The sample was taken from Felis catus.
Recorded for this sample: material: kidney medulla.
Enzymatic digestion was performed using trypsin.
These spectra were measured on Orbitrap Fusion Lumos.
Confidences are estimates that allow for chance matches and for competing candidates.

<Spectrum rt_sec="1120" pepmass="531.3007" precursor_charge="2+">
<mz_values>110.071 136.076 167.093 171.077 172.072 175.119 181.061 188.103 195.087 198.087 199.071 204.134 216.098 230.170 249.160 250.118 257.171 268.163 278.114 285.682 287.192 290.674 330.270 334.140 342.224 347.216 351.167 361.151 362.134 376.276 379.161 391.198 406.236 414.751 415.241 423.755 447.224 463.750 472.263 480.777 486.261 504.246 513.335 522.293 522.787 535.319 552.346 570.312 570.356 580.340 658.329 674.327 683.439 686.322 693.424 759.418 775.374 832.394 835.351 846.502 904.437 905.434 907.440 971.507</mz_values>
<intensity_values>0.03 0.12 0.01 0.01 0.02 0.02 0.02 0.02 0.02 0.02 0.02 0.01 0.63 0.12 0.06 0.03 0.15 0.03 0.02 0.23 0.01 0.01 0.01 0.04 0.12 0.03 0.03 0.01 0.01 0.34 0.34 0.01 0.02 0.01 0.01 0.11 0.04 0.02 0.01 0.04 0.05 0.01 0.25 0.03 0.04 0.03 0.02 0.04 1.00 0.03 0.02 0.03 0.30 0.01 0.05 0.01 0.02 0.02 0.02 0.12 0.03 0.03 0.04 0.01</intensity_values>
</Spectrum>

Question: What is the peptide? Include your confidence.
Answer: TNYIGHK[TMT6plex]
Confidence in the match: confident

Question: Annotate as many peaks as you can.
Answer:
* 110.07 = immonium H
* 136.08 = immonium Y
* 167.09 = int GH-CO
* 188.10 = a2
* 195.09 = int GH
* 198.09 = b2-H2O
* 199.07 = b2-NH3
* 216.10 = b2
* 230.17 = cleaved tag
* 250.12 = int NY-CO
* 278.11 = int NY
* 342.22 = y4^2+
* 351.17 = a3
* 361.15 = b3-H2O
* 362.13 = b3-NH3
* 376.28 = y1
* 379.16 = b3
* 391.20 = int NYI
* 415.24 = y5-NH3^2+
* 423.76 = y5^2+
* 472.26 = y6-NH3^2+
* 480.78 = y6^2+
* 513.34 = y2
* 522.29 = p-H2O^2+
* 522.79 = p-NH3^2+
* 552.35 = y3-H2O
* 570.36 = y3
* 658.33 = a6
* 683.44 = y4
* 686.32 = b6
* 846.50 = y5